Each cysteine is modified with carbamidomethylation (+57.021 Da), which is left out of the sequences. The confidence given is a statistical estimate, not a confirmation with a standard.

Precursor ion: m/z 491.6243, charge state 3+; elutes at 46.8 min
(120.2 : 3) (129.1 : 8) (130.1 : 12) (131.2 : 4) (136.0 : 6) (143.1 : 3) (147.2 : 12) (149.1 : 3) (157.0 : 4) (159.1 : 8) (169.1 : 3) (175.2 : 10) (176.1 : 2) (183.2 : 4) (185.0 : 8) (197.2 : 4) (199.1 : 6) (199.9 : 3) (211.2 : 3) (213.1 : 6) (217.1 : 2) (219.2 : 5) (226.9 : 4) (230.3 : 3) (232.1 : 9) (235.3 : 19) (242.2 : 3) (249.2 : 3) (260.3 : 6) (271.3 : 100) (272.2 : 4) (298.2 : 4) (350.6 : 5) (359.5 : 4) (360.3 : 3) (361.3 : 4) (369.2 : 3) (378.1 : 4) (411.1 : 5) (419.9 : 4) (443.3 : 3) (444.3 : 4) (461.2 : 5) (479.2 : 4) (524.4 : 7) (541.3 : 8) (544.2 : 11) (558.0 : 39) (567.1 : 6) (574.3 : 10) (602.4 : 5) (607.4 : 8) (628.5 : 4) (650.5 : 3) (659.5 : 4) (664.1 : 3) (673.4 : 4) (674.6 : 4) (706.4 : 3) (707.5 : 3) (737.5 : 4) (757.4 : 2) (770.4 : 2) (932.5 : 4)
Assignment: RRLDPVTFEVLK
Chance of being right: 99%
Lower-ranked matches: none
Chemical formula: C67H113N19O18 | Calculated monoisotopic mass: 1471.8511 Da | Cleavages seen: 6 of 11 | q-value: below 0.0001 | Source protein: N-methylhydantoinase (MSMEI_3878, I7GB01) | Order not fixed by the main ion series: R1-D4, P5-V6, F8-E9
Identified fragments: imm. F at 120.2 | a1 or y1-H2O at 129.1 | y1-NH3 at 130.1 | y1 at 147.2 | y2 at 260.3 | b4²⁺ at 271.3 | b7²⁺ at 419.9 | b4 at 541.3 | b9²⁺ at 558.0 | b10²⁺ at 607.4 | b6 at 737.5 | y8 at 932.5

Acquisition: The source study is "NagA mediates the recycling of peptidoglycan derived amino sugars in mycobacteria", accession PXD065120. Derived from Mycolicibacterium smegmatis. Recorded for this sample: material: whole cells; medium: Middlebrook 7H9; time: mid-exponential phase (OD600 0.8); genotype: nagA deletion mutant. Enzyme: trypsin. The data come from Orbitrap Fusion. Fragment masses are of low resolution, good to about 0.5 m/z.